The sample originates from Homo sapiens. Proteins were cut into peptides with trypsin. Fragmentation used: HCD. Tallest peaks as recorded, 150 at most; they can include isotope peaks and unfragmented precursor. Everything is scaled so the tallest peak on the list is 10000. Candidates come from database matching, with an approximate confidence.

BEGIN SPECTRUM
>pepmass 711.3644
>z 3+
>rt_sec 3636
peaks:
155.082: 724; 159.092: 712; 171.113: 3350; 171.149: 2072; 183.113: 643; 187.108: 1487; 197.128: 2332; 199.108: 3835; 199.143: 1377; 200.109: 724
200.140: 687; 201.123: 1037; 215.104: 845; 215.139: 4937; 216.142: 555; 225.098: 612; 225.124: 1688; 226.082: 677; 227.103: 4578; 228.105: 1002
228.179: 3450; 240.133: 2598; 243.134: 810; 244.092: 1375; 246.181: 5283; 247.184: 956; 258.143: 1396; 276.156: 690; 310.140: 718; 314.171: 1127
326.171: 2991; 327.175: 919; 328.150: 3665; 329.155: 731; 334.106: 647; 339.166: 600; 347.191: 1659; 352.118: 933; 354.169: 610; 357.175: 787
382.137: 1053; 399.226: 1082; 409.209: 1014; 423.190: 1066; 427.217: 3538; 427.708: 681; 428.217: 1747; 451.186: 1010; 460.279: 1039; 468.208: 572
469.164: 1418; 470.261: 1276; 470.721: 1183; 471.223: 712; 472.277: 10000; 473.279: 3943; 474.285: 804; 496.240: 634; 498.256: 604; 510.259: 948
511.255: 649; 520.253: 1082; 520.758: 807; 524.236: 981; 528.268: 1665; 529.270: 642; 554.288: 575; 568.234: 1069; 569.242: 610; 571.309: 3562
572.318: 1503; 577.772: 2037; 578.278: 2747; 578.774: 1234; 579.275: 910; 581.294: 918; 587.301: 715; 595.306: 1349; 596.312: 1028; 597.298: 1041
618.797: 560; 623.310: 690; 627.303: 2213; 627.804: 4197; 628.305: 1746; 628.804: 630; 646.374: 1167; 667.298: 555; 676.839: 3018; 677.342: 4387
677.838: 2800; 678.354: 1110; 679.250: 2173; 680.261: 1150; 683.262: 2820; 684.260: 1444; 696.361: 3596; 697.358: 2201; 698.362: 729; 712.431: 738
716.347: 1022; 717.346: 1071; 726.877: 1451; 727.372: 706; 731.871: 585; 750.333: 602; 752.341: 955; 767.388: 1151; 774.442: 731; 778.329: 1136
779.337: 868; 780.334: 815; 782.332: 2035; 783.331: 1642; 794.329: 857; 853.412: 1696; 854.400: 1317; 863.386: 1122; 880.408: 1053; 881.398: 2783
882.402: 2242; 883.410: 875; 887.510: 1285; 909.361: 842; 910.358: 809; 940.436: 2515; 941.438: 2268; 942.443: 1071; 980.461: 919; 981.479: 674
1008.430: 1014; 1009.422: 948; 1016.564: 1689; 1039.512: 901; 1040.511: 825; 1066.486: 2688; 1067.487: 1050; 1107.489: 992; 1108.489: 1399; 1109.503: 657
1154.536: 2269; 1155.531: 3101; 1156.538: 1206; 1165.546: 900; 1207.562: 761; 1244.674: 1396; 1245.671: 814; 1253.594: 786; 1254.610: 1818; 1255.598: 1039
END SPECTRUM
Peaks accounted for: 215.139 -> a(2), 216.142 -> a(2) isotope, 225.124 -> b(2)-H2O, 243.134 -> b(2), 258.143 -> y(2)-H2O, 276.156 -> y(2), 347.191 -> y(3), 354.169 -> b(3)-H2O, 460.279 -> y(4), 468.208 -> b(4)-H2O, 581.294 -> b(5)-H2O, 646.374 -> y(5), 696.361 -> y(11)++, 731.871 -> y(12)++, 767.388 -> y(13)++, 774.442 -> y(6), 887.510 -> y(7), 1016.564 -> y(8), 1244.674 -> y(10), 1245.671 -> y(10) isotope
Proposed sequence: ELENLAAM(ox)DLELQK(cm)IAEK
Confidence: 40%